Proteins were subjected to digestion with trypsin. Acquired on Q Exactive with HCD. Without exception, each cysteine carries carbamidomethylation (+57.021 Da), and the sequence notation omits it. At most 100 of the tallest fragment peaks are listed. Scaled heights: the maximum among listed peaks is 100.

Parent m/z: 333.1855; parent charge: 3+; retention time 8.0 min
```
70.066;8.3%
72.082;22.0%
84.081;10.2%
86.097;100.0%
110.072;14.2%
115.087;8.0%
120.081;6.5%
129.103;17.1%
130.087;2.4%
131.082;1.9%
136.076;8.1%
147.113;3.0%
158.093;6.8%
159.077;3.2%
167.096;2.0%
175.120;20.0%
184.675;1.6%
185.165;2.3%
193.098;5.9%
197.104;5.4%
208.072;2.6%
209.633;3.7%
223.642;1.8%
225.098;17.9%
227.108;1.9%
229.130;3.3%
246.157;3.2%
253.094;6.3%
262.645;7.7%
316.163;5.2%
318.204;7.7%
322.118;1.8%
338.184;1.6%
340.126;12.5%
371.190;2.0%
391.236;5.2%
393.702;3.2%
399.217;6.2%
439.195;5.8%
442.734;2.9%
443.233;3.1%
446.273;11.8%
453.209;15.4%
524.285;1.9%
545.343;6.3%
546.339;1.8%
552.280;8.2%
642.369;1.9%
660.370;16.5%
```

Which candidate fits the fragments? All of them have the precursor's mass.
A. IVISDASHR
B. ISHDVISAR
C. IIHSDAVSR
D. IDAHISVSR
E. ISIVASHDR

(B)
Matched ions (b and y): 3 for A, 13 for B, 2 for C, 2 for D and 3 for E.

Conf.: almost certain
Peak labels: 86.097 (immonium L/I); 72.082 (immonium V); 175.120 (y1); 225.098 (SH internal); 660.370 (y6); 453.209 (b4); 110.072 (immonium H); 340.126 (SHD internal); 446.273 (y4); 552.280 (b5); 158.093 (y1-NH3); 253.094 (HD internal); 545.343 (y5); 399.217 (y7²⁺); 439.195 (SHDV internal); 197.104 (SH-CO internal); 316.163 (y3-NH3); 229.130 (y2-NH3); 246.157 (y2); 159.077 (SA internal); 443.233 (y8²⁺ iso1); 442.734 (y8²⁺); 167.096 (y3²⁺); 524.285 (a5); 131.082 (SA-CO internal); 227.108 (b4²⁺); 223.642 (y4²⁺); 322.118 (SHD-H2O internal); 338.184 (b3)